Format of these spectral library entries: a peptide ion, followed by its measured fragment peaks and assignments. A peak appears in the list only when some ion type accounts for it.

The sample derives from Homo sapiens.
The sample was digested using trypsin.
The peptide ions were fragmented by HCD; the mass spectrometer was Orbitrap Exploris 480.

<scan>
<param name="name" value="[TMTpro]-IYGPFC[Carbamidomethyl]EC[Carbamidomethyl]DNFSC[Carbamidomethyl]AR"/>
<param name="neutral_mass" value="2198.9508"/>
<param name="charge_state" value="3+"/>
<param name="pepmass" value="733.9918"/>
<mz>120.081 136.076 155.081 158.092 175.119 229.129 246.156 248.070 262.086 272.070 276.065 290.080 305.214 389.160 390.108 390.304 406.187 418.298 493.219 553.367 581.362 638.383 640.287 737.303 754.330 852.331 854.509 869.357 882.504 1012.363 1029.388 1140.421 1158.431 1318.462</mz>
<height>10 15 4 4 19 3 7 3 6 4 3 8 14 4 4 21 9 47 22 3 26 100 13 4 24 3 14 15 17 4 19 4 12 7</height>
<ann>"F immonium" "Y immonium" "internal GP" "y(1)-NH3" "y(1)" "y(2)-NH3" "y(2)" "internal SC[Carbamidomethyl]" "internal C[Carbamidomethyl]E-CO" "internal C[Carbamidomethyl]E-H2O" "internal C[Carbamidomethyl]D" "internal C[Carbamidomethyl]E" "intact tag" "y(3)-NH3" "internal C[Carbamidomethyl]DN" "a(1)" "y(3)" "b(1)" "y(4)" "a(2)" "b(2)" "b(3)" "y(5)" "y(6)-NH3" "y(6)" "y(7)-NH3" "a(5)" "y(7)" "b(5)" "y(8)-NH3" "y(8)" "y(9)-H2O" "y(9)" "y(10)"</ann>
</scan>
Confidence: confident, 99%

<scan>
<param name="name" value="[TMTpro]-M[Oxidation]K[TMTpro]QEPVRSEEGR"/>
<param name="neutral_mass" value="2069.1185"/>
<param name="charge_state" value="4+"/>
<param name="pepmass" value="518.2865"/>
<mz>112.087 158.092 175.119 215.114 232.140 305.215 361.183 465.244 502.287 502.538 577.258 716.332 809.942 815.408 912.454</mz>
<height>30 32 81 13 100 34 31 77 72 83 32 22 13 27 42</height>
<ann>"R-NH3 immonium" "y(1)-NH3" "y(1)" "y(2)-NH3" "y(2)" "intact tag" "y(3)" "y(8)++" "precursor-CH4SO++++" "precursor-CH4SO++++ isotope" "y(5)" "y(6)-NH3" "y(11)++" "y(7)-NH3" "y(8)-NH3"</ann>
</scan>
Confidence: confident, 99%

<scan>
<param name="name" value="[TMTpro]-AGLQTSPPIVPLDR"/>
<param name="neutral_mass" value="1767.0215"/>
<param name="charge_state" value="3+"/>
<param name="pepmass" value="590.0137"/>
<mz>158.092 175.119 290.146 305.214 308.197 376.251 405.247 407.265 433.273 453.774 483.256 500.282 518.362 546.357 599.351 674.416 712.436 809.487 906.540</mz>
<height>17 100 13 51 17 29 14 17 98 19 17 41 29 99 27 32 18 81 51</height>
<ann>"y(1)-NH3" "y(1)" "y(2)" "intact tag" "internal PPI" "b(1)" "y(7)++" "internal PPIV" "b(2)" "y(8)++" "y(4)-NH3" "y(4)" "a(3)" "b(3)" "y(5)" "b(4)" "y(6)" "y(7)" "y(8)"</ann>
</scan>
Confidence: confident, 99%

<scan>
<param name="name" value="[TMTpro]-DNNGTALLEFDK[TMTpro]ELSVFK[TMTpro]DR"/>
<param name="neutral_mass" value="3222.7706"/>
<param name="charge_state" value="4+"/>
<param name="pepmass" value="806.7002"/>
<mz>120.081 175.119 305.214 420.242 534.285 648.328 705.349 788.386 865.527 869.516 877.434 990.518 996.575 1055.617 1061.097 1117.638 1118.139 1168.702</mz>
<height>28 100 56 31 26 16 22 14 18 12 53 29 20 21 22 14 20 15</height>
<ann>"F immonium" "y(1)" "intact tag" "b(1)" "b(2)" "b(3)" "b(4)" "b(5)-H2O" "y(9)++" "y(4)" "b(6)" "b(7)" "y(11)++" "y(6)" "y(12)++" "y(13)++" "y(13)++ isotope" "y(7)"</ann>
</scan>
Confidence: confident, 99%